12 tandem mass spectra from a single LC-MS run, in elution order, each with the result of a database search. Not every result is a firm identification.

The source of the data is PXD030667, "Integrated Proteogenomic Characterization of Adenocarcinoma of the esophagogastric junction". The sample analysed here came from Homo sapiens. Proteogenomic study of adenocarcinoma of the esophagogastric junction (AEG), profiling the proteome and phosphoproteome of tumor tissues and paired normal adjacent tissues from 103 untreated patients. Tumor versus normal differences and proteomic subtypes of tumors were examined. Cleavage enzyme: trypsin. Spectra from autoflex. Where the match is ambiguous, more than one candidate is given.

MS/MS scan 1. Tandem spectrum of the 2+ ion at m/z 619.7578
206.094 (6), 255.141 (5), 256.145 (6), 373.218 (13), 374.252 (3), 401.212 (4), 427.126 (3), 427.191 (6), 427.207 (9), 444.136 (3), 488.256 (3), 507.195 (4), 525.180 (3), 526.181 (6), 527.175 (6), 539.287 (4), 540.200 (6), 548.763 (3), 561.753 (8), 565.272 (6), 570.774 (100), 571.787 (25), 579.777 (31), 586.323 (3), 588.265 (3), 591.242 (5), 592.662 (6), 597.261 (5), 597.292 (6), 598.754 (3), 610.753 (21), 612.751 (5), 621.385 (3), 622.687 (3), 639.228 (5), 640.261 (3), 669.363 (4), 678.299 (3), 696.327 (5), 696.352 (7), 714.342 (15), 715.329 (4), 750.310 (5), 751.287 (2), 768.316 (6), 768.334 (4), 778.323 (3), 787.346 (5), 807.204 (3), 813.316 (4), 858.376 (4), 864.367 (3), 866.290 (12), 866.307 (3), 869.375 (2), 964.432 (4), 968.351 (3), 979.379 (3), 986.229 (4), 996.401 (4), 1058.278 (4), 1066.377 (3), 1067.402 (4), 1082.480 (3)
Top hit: RGSGS[+79.9663]PEDTPR
Conf.: 85%
Lower-ranked matches: RGS[+79.9663]GSPEDTPR (prob. 5%)
The site of the modification is ambiguous.
Modified residues: phosphorylation on S5
Error: -6.3 ppm
Share of listed intensity explained: 40%
Source protein: Dedicator of cytokinesis protein 6 (DOCK6, Q96HP0)
Organism: Homo sapiens
Assignments for the leading candidate:
373.218 → y3+
714.342 → y6+
525.180 → b5+
751.287 → b7+
866.307 → b8+
255.141 → y2-NH3+
696.327 → y6-H2O+
427.207 → b5-H3PO4+
768.334 → b8-H3PO4+
869.375 → b9-H3PO4+
570.774 → prec-H3PO4++
610.753 → prec-H2O++

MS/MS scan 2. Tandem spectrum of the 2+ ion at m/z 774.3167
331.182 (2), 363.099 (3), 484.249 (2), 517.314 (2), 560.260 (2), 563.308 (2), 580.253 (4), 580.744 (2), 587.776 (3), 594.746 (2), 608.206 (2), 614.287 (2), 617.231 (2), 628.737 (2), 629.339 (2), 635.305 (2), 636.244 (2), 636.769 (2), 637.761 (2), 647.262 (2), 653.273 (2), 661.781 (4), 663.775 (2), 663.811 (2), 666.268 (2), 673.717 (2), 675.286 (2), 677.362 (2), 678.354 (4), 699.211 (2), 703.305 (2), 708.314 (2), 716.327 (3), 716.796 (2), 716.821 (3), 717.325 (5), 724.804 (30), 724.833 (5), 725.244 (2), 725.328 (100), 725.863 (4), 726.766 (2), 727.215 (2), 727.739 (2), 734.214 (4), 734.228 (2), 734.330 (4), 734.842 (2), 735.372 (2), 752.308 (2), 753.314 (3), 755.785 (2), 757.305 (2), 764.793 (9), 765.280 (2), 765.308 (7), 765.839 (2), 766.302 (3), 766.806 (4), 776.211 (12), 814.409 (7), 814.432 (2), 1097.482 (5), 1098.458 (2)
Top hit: KYS[+79.9663]C[+57.0215]DHNTSLSR
Conf.: 90%
Lower-ranked matches: none
Modified residues: phosphorylation on S3 and carbamidomethylation on C4
Error: -3.0 ppm
Share of listed intensity explained: 40%
Source protein: Microtubule-actin cross-linking factor 1, isoforms 1/2/3/4/5 (MACF1, Q9UPN3)
Organism: Homo sapiens
Assignments:
563.308 → y5+
677.362 → y6+
814.409 → y7+
628.737 → y10++
734.228 → b5+
636.244 → b5-H3PO4+
725.328 → prec-H3PO4++
765.308 → prec-H2O++

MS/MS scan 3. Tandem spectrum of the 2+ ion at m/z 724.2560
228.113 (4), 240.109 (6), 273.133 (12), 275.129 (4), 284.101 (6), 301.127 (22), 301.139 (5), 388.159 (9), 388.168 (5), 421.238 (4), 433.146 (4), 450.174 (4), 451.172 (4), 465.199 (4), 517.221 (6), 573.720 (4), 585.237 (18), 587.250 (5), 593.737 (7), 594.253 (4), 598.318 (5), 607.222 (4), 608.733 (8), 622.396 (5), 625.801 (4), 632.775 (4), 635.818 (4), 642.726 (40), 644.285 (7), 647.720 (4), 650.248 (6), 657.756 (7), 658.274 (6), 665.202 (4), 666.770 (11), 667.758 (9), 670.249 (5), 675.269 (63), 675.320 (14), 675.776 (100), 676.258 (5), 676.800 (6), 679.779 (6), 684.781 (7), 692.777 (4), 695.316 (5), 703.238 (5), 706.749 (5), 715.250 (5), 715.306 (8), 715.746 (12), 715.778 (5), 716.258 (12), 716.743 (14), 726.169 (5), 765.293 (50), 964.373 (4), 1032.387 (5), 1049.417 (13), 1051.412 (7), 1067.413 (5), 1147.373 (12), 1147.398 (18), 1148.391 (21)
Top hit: YHSQS[+79.9663]PSMC[+57.0215]DR
Conf.: 98%
Lower-ranked matches: none
Modified residues: phosphorylation on S5 and carbamidomethylation on C9
Error: -5.7 ppm
Share of listed intensity explained: 55%
Source protein: Forkhead box protein F1 (FOXF1, Q12946)
Organism: Homo sapiens
Assignments:
450.174 → y3+
765.293 → y6+
1147.398 → y9+
642.726 → y10++
301.127 → b2+
388.159 → b3+
433.146 → y3-NH3+
1049.417 → y9-H3PO4+
593.737 → y10-H3PO4++
585.237 → b5-H3PO4+
665.202 → b5-H2O+
273.133 → a2+
675.269 → prec-H3PO4++
715.250 → prec-H2O++
715.746 → prec-NH3++
675.776 → prec-H3PO4++ isotope

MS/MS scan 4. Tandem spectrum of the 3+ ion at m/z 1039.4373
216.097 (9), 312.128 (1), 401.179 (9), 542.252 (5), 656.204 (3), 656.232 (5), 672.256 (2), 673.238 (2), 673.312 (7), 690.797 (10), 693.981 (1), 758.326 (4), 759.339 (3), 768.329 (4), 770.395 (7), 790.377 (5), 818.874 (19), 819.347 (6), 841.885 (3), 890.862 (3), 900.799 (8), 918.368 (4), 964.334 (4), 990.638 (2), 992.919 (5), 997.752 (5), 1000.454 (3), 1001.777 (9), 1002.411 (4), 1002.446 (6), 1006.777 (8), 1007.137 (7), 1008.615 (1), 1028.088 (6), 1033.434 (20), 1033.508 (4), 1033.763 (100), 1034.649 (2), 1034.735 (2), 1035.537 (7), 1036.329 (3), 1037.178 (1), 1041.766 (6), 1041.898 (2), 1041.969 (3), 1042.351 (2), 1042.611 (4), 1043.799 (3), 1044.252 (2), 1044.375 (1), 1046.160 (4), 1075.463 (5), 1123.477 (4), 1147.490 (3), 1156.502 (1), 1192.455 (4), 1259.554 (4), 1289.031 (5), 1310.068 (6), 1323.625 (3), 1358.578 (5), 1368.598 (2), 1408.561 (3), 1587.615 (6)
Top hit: QSNASSDVEVEEKETSVS[+79.9663]KEDTDHEEK
Conf.: 25%
Lower-ranked matches: QSNASSDVEVEEKETS[+79.9663]VSKEDTDHEEK (prob. 20%); QSNASSDVEVEEKET[+79.9663]SVSKEDTDHEEK (prob. 10%)
The site of the modification is ambiguous.
Assignments for the leading candidate:
542.252 → y4+
758.326 → y6+
1002.411 → y8+
1358.578 → y23++
216.097 → b2+
401.179 → b4+
918.368 → b9+
1041.898 → y17-NH3++
312.128 → b3-H2O+
672.256 → b7-H2O+
673.238 → b7-NH3+
1006.777 → prec-H3PO4+++
1033.434 → prec-H2O+++
1033.763 → prec-NH3+++

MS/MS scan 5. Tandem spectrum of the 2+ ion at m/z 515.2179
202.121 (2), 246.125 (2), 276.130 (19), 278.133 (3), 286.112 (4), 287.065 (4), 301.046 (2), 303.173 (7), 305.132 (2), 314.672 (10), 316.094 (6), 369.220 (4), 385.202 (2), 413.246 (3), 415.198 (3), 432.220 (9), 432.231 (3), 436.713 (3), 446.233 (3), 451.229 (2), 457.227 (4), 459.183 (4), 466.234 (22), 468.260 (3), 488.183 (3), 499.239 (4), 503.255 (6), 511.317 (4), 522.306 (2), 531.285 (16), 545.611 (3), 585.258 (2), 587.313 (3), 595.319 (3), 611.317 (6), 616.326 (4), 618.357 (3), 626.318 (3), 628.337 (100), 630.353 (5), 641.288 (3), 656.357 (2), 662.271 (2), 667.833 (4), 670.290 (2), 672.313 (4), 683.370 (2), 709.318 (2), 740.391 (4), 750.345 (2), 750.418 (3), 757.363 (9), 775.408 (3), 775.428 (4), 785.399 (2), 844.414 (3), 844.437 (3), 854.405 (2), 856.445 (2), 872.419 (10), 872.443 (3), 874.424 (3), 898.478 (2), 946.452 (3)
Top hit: S[+79.9663]SFPVEQR
Conf.: 50%
Lower-ranked matches: SS[+79.9663]FPVEQR (prob. 50%)
The site of the modification is ambiguous.
Source protein: Serine/threonine-protein kinase SIK2 (SIK2, Q9H0K1)
Organism: Homo sapiens
Assignments for the leading candidate:
303.173 → y2+
432.220 → y3+
531.285 → y4+
628.337 → y5+
314.672 → y5++
775.408 → y6+
415.198 → y3-NH3+
611.317 → y5-NH3+
844.437 → y7-H2O+
466.234 → prec-H3PO4++

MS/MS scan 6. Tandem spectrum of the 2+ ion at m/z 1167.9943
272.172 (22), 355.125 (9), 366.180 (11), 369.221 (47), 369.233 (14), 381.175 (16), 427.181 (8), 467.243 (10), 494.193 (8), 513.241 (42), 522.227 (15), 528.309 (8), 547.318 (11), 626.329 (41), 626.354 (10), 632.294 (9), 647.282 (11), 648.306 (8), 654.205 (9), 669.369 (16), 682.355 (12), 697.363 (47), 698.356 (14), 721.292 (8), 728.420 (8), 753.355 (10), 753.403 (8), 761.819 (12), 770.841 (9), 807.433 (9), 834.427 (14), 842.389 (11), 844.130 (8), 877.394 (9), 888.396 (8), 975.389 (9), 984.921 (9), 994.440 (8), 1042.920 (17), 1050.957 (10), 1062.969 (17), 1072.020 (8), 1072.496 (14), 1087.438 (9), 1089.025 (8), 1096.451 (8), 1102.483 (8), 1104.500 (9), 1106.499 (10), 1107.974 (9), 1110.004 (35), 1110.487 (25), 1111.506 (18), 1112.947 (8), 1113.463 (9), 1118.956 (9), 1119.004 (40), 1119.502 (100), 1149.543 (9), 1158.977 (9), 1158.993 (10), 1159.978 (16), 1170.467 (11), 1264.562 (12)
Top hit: LHDFLAHSSEESEETSS[+79.9663]PPR
Conf.: 35%
Lower-ranked matches: LHDFLAHS[+79.9663]SEESEETSSPPR (prob. 20%); LHDFLAHSS[+79.9663]EESEETSSPPR (prob. 15%); LHDFLAHSSEES[+79.9663]EETSSPPR (prob. 10%)
The site of the modification is ambiguous.
Assignments for the leading candidate:
272.172 → y2+
369.221 → y3+
1042.920 → y18++
366.180 → b3+
513.241 → b4+
626.329 → b5+
697.363 → b6+
834.427 → b7+
770.841 → y14-H3PO4++
1119.502 → b10-H2O+
669.369 → a6+
1119.004 → prec-H3PO4++
1158.993 → prec-H2O++

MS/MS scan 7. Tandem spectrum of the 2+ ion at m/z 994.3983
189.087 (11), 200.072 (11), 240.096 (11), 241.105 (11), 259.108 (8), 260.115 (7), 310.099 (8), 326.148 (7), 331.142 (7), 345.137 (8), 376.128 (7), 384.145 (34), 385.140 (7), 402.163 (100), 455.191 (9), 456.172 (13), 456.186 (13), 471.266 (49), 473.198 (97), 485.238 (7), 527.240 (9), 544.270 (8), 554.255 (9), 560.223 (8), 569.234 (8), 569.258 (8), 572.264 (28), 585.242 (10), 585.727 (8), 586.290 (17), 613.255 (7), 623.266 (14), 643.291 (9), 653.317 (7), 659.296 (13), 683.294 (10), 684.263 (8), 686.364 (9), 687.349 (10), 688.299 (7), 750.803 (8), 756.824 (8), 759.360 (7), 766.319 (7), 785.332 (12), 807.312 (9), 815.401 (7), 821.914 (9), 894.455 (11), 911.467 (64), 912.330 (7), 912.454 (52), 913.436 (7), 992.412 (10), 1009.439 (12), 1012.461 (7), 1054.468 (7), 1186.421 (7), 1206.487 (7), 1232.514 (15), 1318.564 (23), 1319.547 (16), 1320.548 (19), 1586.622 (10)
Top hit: [+42.0106]-SQSGAVSC[+57.0215]C[+57.0215]PGATNGS[+79.9663]LGR
Conf.: 95%
Lower-ranked matches: none
Modified residues: acetylation on the N-terminus, carbamidomethylation on C8, carbamidomethylation on C9 and phosphorylation on S16
Error: -5.3 ppm
Share of listed intensity explained: 56%
Source protein: Epidermal growth factor receptor kinase substrate 8-like protein 2 (EPS8L2, Q9H6S3)
Organism: Homo sapiens
Assignments:
569.234 → y5+
683.294 → y6+
1009.439 → y10+
585.242 → y11++
1586.622 → y15+
345.137 → b3+
402.163 → b4+
473.198 → b5+
572.264 → b6+
659.296 → b7+
471.266 → y5-H3PO4+
686.364 → y7-H3PO4+
766.319 → y7-H2O+
911.467 → y10-H3PO4+
992.412 → y10-NH3+
1318.564 → y13-H3PO4+
240.096 → b2-H2O+
384.145 → b4-H2O+
385.140 → b4-NH3+
455.191 → b5-H2O+
456.172 → b5-NH3+
554.255 → b6-H2O+
544.270 → a6+

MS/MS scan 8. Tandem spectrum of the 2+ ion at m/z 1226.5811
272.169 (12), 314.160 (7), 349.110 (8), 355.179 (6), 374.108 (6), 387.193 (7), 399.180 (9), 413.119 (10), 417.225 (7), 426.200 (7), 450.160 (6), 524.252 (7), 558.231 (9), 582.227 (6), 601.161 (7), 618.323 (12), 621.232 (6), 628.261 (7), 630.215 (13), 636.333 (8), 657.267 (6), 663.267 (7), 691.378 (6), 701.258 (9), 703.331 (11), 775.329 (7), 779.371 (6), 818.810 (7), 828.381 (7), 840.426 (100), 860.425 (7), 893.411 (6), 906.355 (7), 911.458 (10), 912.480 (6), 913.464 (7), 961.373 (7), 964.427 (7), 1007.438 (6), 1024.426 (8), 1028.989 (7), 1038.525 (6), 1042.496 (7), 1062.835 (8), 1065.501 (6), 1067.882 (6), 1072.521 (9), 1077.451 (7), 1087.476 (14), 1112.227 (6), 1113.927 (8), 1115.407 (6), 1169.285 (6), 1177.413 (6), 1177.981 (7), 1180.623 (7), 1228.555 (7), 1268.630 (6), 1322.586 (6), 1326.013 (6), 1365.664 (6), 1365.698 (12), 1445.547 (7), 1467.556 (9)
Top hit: LPS[+79.9663]PTSAPQQPASQAAPPTQGQGR
Conf.: 70%
Lower-ranked matches: LPSPTS[+79.9663]APQQPASQAAPPTQGQGR (prob. 15%); LPSPT[+79.9663]SAPQQPASQAAPPTQGQGR (prob. 5%)
The site of the modification is ambiguous.
Source protein: Synapsin-1 (SYN1, P17600)
Organism: Homo sapiens
Assignments for the leading candidate:
417.225 → y4+
840.426 → y8+
911.458 → y9+
1268.630 → y13+
1365.698 → y14+
663.267 → b6+
1087.476 → b10+
1028.989 → y21-H2O++
1072.521 → y22-H3PO4++
558.231 → b5-H2O+
636.333 → b7-H3PO4+

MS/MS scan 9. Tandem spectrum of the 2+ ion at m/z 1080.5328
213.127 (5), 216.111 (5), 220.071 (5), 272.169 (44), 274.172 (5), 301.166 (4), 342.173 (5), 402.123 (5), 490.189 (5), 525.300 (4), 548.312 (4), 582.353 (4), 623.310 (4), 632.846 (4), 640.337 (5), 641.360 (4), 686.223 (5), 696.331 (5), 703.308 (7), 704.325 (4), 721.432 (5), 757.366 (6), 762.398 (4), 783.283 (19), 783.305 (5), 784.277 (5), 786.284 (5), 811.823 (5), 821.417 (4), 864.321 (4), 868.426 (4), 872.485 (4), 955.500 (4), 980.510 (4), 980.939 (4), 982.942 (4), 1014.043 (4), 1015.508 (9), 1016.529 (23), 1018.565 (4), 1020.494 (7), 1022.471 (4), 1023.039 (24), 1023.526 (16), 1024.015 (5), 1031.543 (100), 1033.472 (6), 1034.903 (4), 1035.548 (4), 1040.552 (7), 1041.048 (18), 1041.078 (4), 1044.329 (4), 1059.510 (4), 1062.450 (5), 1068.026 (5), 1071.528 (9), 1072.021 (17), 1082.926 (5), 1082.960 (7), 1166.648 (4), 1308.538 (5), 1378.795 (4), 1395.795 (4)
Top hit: GSRPPLILQSQSLPC[+57.0215]SS[+79.9663]PR
Conf.: 80%
Lower-ranked matches: none
Assignments:
272.169 → y2+
686.223 → y5+
783.283 → y6+
301.166 → b3+
721.432 → b7+
525.300 → b10++
632.846 → b12++
1308.538 → y11-H2O+
1031.543 → prec-H3PO4++
1071.528 → prec-H2O++
1072.021 → prec-NH3++

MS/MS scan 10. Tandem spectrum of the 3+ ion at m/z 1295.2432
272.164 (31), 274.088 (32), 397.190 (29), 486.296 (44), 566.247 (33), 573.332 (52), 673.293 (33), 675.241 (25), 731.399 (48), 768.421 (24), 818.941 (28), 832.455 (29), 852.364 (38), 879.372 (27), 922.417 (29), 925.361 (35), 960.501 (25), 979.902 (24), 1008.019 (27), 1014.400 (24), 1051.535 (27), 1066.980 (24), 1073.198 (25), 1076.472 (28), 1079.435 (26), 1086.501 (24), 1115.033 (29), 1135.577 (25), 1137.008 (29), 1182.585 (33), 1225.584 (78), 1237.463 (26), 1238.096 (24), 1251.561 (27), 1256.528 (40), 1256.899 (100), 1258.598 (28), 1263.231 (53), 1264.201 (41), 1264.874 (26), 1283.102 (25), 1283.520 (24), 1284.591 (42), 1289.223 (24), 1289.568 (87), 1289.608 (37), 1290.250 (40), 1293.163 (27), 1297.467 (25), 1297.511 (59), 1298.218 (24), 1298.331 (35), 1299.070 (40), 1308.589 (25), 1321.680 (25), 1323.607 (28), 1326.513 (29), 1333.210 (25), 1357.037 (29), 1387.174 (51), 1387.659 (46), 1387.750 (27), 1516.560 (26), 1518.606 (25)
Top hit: GSVSHS[+79.9663]EC[+57.0215]STPPQSPLNIDTLSSC[+57.0215]SQSQTSASTLPR
Conf.: 20%
Lower-ranked matches: GSVS[+79.9663]HSEC[+57.0215]STPPQSPLNIDTLSSC[+57.0215]SQSQTSASTLPR (prob. 20%); GSVSHSEC[+57.0215]ST[+79.9663]PPQSPLNIDTLSSC[+57.0215]SQSQTSASTLPR (prob. 15%); GSVSHSEC[+57.0215]S[+79.9663]TPPQSPLNIDTLSSC[+57.0215]SQSQTSASTLPR (prob. 15%)
The site of the modification is ambiguous.
Assignments for the leading candidate:
272.164 → y2+
486.296 → y4+
573.332 → y5+
731.399 → y7+
832.455 → y8+
960.501 → y9+
1225.584 → y23++
1289.608 → y24++
979.902 → b18++
1014.400 → b10-H3PO4+
1079.435 → b20-NH3++
1289.223 → prec-H2O+++
1289.568 → prec-NH3+++

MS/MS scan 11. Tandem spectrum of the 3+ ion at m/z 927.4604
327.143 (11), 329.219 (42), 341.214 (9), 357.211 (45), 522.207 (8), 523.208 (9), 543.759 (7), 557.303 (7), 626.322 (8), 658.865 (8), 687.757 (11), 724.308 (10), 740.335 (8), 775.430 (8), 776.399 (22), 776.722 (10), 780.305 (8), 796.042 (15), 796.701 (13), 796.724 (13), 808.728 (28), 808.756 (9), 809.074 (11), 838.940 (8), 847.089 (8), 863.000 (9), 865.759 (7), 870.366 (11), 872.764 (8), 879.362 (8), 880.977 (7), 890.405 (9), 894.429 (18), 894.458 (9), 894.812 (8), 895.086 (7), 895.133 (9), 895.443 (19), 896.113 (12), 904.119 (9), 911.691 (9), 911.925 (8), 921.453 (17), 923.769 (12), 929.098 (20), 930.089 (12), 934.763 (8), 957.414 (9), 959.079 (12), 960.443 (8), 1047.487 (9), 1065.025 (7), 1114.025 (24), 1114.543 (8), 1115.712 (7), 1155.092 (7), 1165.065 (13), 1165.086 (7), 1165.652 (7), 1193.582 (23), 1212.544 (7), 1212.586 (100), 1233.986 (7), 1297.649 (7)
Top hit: VSGLPTPDLSWQLDGKPVRPDS[+79.9663]AHK
Conf.: 85%
Lower-ranked matches: none
Modified residues: phosphorylation on S22
Error: -3.6 ppm
Share of listed intensity explained: 31%
Source protein: Palladin (PALLD, Q8WX93)
Organism: Homo sapiens
Assignments:
522.207 → y4+
890.405 → y7+
543.759 → y9++
1065.025 → y18++
1212.586 → y21++
1297.649 → y23++
357.211 → b4+
838.940 → b16-H2O++
329.219 → a4+
894.812 → prec-H3PO4+++
921.453 → prec-H2O+++

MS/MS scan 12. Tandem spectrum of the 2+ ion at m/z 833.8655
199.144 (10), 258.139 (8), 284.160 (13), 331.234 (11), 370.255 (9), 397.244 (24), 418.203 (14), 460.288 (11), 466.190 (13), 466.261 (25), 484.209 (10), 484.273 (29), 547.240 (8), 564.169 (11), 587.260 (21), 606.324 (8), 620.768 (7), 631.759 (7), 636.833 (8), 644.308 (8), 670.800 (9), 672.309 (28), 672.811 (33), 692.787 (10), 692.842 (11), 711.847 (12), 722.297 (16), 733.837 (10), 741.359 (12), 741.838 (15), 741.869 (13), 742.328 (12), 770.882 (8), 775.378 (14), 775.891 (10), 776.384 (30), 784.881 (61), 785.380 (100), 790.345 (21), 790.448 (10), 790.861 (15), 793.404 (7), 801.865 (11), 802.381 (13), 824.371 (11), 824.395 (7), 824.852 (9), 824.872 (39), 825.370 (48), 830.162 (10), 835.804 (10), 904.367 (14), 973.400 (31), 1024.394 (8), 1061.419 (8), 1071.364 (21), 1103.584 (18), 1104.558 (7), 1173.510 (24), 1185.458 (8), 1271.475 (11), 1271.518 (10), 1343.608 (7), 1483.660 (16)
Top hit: SPPDS[+79.9663]PTDALM[+15.9949]QLAK
Conf.: 98%
Lower-ranked matches: none
Modified residues: phosphorylation on S5 and oxidation on M11
Error: -9.4 ppm
Share of listed intensity explained: 37%
Source protein: Isoform 2 of Talin-1 (TLN1, Q9Y490-2)
Organism: Homo sapiens
Assignments:
331.234 → y3+
606.324 → y5+
790.448 → y7+
1103.584 → y10+
741.838 → y13++
790.345 → y14++
564.169 → b5+
1061.419 → b10+
644.308 → y12-H3PO4++
692.842 → y13-H3PO4++
741.359 → y14-H3PO4++
466.190 → b5-H3PO4+
784.881 → prec-H3PO4++
824.872 → prec-H2O++
825.370 → prec-NH3++
785.380 → prec-H3PO4++ isotope